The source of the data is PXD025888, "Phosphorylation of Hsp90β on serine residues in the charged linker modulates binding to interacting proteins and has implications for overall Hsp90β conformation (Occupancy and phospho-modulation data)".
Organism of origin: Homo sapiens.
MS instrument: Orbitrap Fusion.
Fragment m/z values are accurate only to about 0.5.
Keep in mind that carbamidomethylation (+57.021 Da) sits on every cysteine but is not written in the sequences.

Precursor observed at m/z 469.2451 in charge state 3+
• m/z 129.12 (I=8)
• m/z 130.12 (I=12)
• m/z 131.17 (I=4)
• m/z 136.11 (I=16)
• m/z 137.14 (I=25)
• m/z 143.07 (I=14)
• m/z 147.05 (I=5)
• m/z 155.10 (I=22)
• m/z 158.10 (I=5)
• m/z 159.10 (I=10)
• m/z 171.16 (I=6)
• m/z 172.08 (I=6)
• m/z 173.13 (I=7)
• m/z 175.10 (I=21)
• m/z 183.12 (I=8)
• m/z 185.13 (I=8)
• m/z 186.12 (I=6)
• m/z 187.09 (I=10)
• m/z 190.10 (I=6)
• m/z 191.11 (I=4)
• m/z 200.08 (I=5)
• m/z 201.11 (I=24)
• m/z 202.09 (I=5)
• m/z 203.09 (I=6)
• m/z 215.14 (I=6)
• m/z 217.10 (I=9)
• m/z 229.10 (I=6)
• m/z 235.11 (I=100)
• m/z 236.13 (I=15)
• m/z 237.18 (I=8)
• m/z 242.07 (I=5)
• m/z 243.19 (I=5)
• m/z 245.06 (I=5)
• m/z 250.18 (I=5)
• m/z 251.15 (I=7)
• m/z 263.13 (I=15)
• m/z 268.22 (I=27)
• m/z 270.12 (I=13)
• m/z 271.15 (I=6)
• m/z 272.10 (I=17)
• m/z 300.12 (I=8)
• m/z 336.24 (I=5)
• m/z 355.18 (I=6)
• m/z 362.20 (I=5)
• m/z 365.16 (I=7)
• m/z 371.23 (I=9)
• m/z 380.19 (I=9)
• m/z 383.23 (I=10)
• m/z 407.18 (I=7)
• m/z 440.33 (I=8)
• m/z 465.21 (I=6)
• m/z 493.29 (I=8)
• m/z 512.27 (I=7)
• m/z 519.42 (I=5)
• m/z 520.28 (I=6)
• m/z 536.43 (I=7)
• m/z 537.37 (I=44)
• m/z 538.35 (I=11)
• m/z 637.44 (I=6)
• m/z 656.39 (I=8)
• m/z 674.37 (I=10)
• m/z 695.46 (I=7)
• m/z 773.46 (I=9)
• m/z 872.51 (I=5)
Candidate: DFAAEVVHPGDLK[+8.0142] (prob. 99%)
Formula: C57[13C]6H96N14[15N]2O20; Bond coverage: 9 of 12; Protein: Tyrosine--tRNA ligase, cytoplasmic (YARS1, P54577); Location: 298-310; Taxon: Homo sapiens; Neutral mass: 1404.713 Da
Labelled peaks: {"235.11": "a2", "537.37": "y5", "268.22": "y2", "137.14": "y1-H2O", "155.10": "y1", "263.13": "b2", "538.35": "y5 M+1", "674.37": "y6", "383.23": "y3", "773.46": "y7", "656.39": "y6-H2O", "440.33": "y4", "512.27": "b10^2+", "251.15": "y2-NH3", "520.28": "y5-NH3", "872.51": "y8", "250.18": "y2-H2O", "245.06": "b2-H2O"}